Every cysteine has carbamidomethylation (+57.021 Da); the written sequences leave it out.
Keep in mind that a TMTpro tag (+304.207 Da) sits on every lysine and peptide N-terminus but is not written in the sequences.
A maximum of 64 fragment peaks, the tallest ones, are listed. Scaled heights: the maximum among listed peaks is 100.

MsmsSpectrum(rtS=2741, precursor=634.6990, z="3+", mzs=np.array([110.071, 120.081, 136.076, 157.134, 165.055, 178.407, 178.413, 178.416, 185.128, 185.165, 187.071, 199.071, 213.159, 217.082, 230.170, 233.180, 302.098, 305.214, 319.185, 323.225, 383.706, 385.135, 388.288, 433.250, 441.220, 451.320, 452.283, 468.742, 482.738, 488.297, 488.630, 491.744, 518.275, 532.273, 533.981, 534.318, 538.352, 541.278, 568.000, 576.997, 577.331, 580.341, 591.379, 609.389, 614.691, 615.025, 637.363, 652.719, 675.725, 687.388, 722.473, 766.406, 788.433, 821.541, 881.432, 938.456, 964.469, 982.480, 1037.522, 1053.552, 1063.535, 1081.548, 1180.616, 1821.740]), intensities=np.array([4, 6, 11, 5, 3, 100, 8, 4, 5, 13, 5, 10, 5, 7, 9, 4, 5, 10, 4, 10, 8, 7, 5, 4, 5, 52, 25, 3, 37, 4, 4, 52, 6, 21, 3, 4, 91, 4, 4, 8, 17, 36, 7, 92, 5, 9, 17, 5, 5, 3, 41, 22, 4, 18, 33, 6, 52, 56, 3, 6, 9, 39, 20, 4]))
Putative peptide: FQGEDTVVIASK
Posterior probability: 99%
Also possible: nothing close
Chemical formula: C73[13C]14H142N16[15N]4O26; Calculated monoisotopic mass: 1901.0755 Da; Intensity explained: 63%; Cleavages seen: 11 of 11; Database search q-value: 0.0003; Protein match: Kinesin-1 heavy chain (KIF5B, P33176); Observed mass: 1901.075 Da; Residues the ladder does not order: none
Interpreted peaks:
y1 451.320
y2 538.352
y3 609.389
y4 722.473
y5 821.541
b1 452.283
b2 580.341
b3 637.363
b4 766.406
b5 881.432
b6 982.480
b7 1081.548
b8 1180.616
y3-H2O 591.379
b6-H2O 964.469
b7-H2O 1063.535
a7 1053.552
int(IA-CO) 157.134
int(IA) 185.128
int(VI-CO) 185.165
int(GE) 187.071
int(DT-H2O) 199.071
int(VI) 213.159
int(DT) 217.082
int(GED) 302.098
imm. F 120.081
whole tag 305.214

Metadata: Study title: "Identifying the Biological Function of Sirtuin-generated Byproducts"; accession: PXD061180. Sample source (organism): Homo sapiens. Sample details: strain: HCT116; material: cell lysate; extract: soluble fraction after 48-58 °C heat gradient; multiplexed treatments: water control, O-acetyl-ADP-ribose, ADP-ribose, nicotinamide, NAD, AMP (1 mM each). Digestion: trypsin. Tandem mass spectra were obtained on Orbitrap Fusion Lumos by means of HCD fragmentation.